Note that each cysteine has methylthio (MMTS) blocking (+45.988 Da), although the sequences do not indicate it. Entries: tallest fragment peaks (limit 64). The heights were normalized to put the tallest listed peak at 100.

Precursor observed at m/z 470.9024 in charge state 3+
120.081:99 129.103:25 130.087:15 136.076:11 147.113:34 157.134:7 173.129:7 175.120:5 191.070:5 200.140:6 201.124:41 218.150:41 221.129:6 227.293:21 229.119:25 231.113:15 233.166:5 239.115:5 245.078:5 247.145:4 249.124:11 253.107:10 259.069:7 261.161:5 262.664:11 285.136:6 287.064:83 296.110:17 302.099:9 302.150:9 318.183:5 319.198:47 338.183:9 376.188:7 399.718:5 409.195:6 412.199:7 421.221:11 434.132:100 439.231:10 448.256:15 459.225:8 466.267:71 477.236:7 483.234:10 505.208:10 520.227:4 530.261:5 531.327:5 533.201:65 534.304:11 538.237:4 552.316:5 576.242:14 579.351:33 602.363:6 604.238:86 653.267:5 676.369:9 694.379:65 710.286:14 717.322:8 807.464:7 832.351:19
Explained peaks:
ion	m/z
y1 +K	147.113
y2 +A	218.150
y3 +T	319.198
y4 +F	466.267
y5 +I	579.351
y6 +D	694.379
y7 +I	807.464
b2 +CH	287.064
b3 +F	434.132
b4 +V	533.201
b5 +A	604.238
b6 +I	717.322
b7 +D	832.351
y1-H2O	129.103
y1-NH3	130.087
y2-H2O	200.140
y2-NH3	201.124
y4-H2O	448.256
y6-H2O	676.369
a2	259.069
a4	505.208
a5	576.242
internal-FT-CO	221.129
internal-ID	229.119
internal-FT-H2O	231.113
internal-IF-CO	233.166
internal-FV	247.145
internal-FT	249.124
internal-IF	261.161
internal-HF	285.136
internal-FVA	318.183
internal-DIF	376.188
internal-DIFT	477.236
imm(F)	120.081
Peptide call: CHFVAIDIFTAK
Assignment confidence: 99%
Modified residues: only the fixed ones
Chemical formula: C65H99N15O16S2
Monoisotopic mass: 1409.6836 Da
Matched intensity: 80%
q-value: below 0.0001
Precursor neutral mass: 1409.685 Da
Order not fixed by the main ion series: C1-H2

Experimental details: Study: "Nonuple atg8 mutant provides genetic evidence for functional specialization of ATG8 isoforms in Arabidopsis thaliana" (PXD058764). Material from Arabidopsis thaliana was analysed. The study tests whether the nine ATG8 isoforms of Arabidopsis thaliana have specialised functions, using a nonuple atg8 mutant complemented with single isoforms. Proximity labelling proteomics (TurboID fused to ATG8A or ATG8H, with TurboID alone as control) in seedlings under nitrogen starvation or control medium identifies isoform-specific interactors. Conditions of this sample: strain: Col-0; material: seedlings, 7-day-old; extract: streptavidin pull-down of biotinylated proteins, on-bead trypsin digest. The protein sample was treated with trypsin for digestion. Spectra were recorded on Orbitrap Exploris 480 using HCD fragmentation.